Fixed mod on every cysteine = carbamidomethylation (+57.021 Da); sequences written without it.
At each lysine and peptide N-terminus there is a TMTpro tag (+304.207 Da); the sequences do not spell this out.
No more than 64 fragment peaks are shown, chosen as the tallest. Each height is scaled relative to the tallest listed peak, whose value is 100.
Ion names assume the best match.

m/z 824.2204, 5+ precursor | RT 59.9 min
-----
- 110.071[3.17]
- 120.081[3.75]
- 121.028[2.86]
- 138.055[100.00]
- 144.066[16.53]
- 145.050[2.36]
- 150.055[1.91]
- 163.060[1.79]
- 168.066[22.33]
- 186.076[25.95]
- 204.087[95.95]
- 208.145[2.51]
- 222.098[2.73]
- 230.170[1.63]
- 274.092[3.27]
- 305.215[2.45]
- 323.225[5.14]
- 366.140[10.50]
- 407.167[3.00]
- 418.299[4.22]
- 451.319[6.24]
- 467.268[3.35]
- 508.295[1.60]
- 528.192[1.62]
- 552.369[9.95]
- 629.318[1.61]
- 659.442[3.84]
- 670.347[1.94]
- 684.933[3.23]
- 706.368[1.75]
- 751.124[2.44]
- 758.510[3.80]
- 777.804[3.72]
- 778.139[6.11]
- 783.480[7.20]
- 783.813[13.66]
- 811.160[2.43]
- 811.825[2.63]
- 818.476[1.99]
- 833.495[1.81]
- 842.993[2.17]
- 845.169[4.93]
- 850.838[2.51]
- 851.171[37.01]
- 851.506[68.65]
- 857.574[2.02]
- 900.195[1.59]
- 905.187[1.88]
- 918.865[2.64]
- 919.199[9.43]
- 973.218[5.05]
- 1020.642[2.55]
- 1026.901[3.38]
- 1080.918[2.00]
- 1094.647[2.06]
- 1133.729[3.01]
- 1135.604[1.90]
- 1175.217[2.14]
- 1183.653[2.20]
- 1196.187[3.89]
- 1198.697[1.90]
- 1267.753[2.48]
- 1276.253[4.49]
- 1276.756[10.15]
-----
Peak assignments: none made
Ranking: none found
Observed mass: 4116.066 Da

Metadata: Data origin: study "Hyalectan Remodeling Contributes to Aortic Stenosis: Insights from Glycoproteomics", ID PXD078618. Sample species: Homo sapiens. Protein digestion was performed with trypsin. Setup: Orbitrap Ascend, HCD.